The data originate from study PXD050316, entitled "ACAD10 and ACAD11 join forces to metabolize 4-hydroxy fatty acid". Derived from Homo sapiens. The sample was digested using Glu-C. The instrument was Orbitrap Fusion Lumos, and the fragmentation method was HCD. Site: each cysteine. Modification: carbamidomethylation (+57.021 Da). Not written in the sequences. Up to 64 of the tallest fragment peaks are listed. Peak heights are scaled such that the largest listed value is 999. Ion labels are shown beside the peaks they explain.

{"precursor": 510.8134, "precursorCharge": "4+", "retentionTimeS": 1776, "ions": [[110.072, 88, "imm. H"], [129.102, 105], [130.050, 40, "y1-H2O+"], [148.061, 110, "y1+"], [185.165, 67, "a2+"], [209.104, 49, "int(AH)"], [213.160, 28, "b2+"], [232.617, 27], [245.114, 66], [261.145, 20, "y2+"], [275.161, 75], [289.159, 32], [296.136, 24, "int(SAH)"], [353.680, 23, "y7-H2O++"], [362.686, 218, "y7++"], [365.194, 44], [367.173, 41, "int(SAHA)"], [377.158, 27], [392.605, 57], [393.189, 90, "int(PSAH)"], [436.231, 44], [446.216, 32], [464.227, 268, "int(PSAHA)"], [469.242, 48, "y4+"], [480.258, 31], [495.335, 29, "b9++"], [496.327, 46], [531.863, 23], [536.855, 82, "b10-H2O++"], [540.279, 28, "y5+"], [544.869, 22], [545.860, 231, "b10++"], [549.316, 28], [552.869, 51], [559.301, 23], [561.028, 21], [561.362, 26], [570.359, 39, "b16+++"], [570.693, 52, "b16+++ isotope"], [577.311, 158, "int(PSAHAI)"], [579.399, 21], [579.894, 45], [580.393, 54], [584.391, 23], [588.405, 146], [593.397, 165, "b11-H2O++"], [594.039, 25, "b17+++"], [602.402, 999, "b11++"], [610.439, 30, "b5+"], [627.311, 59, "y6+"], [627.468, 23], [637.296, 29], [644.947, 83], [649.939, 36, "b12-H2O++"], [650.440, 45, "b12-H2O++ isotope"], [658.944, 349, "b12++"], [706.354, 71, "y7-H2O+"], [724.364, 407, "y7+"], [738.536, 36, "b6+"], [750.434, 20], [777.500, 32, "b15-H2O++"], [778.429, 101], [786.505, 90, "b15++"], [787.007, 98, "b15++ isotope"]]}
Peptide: LVLRKKPPGTLLPSAHAIE (99%)
Modifications: none; Monoisotopic mass: 2039.2255 Da; Error: -0.5 ppm; Intensity explained: 76%; Bonds covered: 13 of 18; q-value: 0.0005; From protein: Acyl-CoA dehydrogenase family member 10 (ACAD10, Q6JQN1); Position in protein: 309-327; Organism: Homo sapiens; Order taken from the database: L1-V2, L3-K5, P7-G9